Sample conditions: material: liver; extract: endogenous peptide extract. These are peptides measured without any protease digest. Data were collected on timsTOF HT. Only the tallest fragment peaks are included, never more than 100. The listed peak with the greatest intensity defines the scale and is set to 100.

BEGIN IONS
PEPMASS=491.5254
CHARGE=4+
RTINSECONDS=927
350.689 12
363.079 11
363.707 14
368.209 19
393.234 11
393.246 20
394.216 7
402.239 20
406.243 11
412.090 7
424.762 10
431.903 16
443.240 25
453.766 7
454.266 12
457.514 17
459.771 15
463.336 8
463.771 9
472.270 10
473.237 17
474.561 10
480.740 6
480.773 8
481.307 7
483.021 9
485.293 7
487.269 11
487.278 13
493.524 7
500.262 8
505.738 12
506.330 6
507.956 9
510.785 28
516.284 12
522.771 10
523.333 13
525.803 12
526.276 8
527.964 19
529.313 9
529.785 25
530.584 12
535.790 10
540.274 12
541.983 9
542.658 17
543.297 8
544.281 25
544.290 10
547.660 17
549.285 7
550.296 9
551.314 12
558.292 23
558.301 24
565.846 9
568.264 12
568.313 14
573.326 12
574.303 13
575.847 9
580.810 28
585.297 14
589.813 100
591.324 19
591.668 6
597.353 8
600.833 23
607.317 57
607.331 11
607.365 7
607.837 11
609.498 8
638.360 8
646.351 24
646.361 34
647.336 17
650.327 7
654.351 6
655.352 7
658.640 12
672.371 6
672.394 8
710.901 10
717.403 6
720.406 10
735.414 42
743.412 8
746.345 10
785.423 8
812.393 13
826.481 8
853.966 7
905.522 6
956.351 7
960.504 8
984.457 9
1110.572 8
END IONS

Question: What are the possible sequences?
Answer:
1. RTQGTKIASDGLKGRVFE 99%

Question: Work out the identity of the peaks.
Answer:
y6²⁺: 368.209
b7²⁺: 393.234
b4: 443.240
b9²⁺: 472.270
precursor-NH3⁴⁺: 487.269
y9²⁺: 510.785
a5: 516.284
b5-H2O: 526.276
b10²⁺: 529.785
b5: 544.281
b11-H2O²⁺: 549.285
y4: 550.296
b11²⁺: 558.292
y11-H2O²⁺: 580.810
y11²⁺: 589.813
y5: 607.317
y12²⁺: 646.351
b6-NH3: 655.352
b6: 672.371
y6-H2O: 717.403
y6: 735.414
y8: 905.522